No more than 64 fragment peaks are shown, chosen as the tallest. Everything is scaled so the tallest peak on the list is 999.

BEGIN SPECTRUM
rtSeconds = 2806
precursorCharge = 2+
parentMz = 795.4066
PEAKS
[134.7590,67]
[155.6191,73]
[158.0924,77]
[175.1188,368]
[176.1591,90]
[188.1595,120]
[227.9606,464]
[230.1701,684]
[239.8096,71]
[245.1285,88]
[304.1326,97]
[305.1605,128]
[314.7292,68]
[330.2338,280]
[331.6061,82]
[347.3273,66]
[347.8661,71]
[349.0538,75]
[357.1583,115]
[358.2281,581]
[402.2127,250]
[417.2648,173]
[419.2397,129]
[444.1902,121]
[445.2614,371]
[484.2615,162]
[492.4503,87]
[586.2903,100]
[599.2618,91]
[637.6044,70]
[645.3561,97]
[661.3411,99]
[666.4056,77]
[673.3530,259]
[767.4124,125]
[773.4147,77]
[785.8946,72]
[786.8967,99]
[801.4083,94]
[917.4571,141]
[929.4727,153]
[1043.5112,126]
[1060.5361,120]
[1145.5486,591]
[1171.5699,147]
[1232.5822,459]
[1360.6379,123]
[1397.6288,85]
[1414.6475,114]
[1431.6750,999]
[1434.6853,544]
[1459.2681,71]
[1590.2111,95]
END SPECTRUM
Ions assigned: 175.1188 [y1 +R], 419.2397 [y3 +PF], 661.3411 [y5 +NQ], 917.4571 [y7 +QQ], 1145.5486 [y9 +PM], 1232.5822 [y10 +S], 358.2281 [b1 +(tmt)-Q], 445.2614 [b2 +S], 673.3530 [b4 +PM], 801.4083 [b5 +Q], 929.4727 [b6 +Q], 1043.5112 [b7 +N], 1171.5699 [b8 +Q], 158.0924 [y1-NH3], 305.1605 [y2-NH3], 402.2127 [y3-NH3], 330.2338 [a1], 417.2648 [a2], 645.3561 [a4], 773.4147 [a5], 786.8967 [p-NH3++], 245.1285 [int. PF], 357.1583 [int. PMQ], 444.1902 [int. SPMQ], 599.2618 [int. PMQQN], 230.1701 [cleaved tag]
ID: (tmt)-QSPMQQNQPFR (0.99)
Modified residues: a TMT 6/10/11-plex tag on the N-terminus | Intensity explained: 58% | Bond coverage: 8 of 10 | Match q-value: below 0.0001 | Source protein: Serine/arginine repetitive matrix protein 1 (Srrm1, Q6AWQ1) | Protein positions: 499-509 | Protein's organism: Drosophila melanogaster | Neutral mass: 1588.799 Da

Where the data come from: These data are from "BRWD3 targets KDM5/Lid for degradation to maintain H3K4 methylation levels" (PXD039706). The sample material stems from Drosophila melanogaster. Sample conditions: material: embryos; time: 18-24 h after egg laying; extract: anti-HA immunoprecipitation; mixed conditions: BRWD3-HA IP and Oregon-R control IP, 3 replicates each. Proteins were proteolysed with trypsin. The instrument was Orbitrap Fusion, and the fragmentation method was HCD.